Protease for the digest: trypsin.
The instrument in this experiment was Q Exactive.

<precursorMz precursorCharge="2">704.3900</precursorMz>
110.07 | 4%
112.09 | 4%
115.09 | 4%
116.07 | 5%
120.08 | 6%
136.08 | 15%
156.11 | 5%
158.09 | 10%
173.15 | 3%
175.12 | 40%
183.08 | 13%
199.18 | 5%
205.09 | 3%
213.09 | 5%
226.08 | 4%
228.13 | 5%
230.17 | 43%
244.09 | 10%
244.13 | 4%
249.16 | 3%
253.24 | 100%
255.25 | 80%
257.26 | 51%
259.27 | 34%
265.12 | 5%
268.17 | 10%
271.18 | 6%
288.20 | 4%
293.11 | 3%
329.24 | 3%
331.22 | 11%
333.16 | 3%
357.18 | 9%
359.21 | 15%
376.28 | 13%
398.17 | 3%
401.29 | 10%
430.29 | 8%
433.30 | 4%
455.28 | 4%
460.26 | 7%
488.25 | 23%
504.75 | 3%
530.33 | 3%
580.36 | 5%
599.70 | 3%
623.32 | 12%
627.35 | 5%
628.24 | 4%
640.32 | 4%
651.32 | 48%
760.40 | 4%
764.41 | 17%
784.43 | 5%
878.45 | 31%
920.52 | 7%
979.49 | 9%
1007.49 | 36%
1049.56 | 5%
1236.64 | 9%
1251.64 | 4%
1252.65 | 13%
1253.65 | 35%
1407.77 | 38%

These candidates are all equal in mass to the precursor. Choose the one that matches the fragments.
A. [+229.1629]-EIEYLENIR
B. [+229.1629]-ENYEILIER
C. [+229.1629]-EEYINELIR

C. b and y ions matched: 5 for A, 5 for B and 12 for C.

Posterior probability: 99%
Fragment ions: 175.12 -> y1 +R; 288.20 -> y2 +I; 401.29 -> y3 +L; 530.33 -> y4 +E; 920.52 -> y7 +YIN; 1049.56 -> y8 +E; 359.21 -> b1 +[+229.1629]-E; 488.25 -> b2 +E; 651.32 -> b3 +Y; 764.41 -> b4 +I; 878.45 -> b5 +N; 1007.49 -> b6 +E; 158.09 -> y1-NH3; 271.18 -> y2-NH3; 627.35 -> y5-NH3; 331.22 -> a1; 460.26 -> a2; 623.32 -> a3; 979.49 -> a6; 1407.77 -> precursor; 357.18 -> internal INE; 112.09 -> immonium R-NH3; 136.08 -> immonium Y; 230.17 -> tag ion